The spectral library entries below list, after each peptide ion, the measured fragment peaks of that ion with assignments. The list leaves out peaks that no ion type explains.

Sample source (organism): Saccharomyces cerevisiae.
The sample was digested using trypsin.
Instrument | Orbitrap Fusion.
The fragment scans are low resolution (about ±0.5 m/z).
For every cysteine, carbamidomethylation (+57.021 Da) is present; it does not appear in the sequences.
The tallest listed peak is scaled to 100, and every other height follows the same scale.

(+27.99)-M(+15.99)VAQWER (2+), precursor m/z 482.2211
{790.40, 4} [b6 isotope]
{789.40, 8} [b6]
{690.36, 20} [y5 isotope]
{689.43, 40} [y5]
{660.33, 13} [b5]
{619.32, 8} [y4 isotope]
{618.31, 28} [y4]
{490.27, 30} [y3]
{473.38, 100} [prec-H2O 2+]
{346.20, 40} [b3]
{304.18, 19} [y2]
{275.14, 31} [b2]
{247.09, 16} [a2]
{176.11, 8} [b1]
{175.19, 11} [y1]
Chance of being right: 0.90

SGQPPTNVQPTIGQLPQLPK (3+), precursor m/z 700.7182
{1107.61, 14} [b11]
{929.29, 69} [b18 2+]
{914.91, 62} [y17 2+]
{909.49, 64} [b9]
{880.55, 55} [y8]
{823.59, 22} [y7]
{781.49, 32} [b8]
{760.18, 86} [b15 2+]
{682.28, 100} [b7]
{665.35, 95} [b7-NH3]
{602.06, 66} [b12-H2O 2+]
{596.65, 89} [y11 2+]
{583.51, 43} [y5 isotope]
{582.40, 96} [y5]
{497.29, 14} [y9 2+]
{339.23, 9} [y3-H2O]
{273.18, 11} [b3]
{244.15, 12} [y2]
Chance of being right: 0.99